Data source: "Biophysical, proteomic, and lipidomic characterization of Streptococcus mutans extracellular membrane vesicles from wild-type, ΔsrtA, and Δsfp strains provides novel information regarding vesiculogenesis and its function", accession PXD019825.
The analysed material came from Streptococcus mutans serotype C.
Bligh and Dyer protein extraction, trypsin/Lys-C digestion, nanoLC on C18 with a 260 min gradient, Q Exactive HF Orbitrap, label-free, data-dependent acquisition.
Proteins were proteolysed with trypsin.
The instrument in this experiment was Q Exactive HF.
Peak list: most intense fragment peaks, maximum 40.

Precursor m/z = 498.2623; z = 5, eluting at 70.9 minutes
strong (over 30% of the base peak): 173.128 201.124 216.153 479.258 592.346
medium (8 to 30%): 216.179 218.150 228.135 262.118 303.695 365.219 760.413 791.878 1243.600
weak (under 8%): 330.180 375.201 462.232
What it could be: {"TVDSHSQLDRKESLDAILNFAK": 0.60}
Labelled peaks: 173.128: a2+; 592.346: y5+; 479.258: y4+; 201.124: b2+; 365.219: y3+; 218.150: y2+; 228.135: internal LN; 262.118: internal NF; 462.232: y4-NH3+; 375.201: internal LNF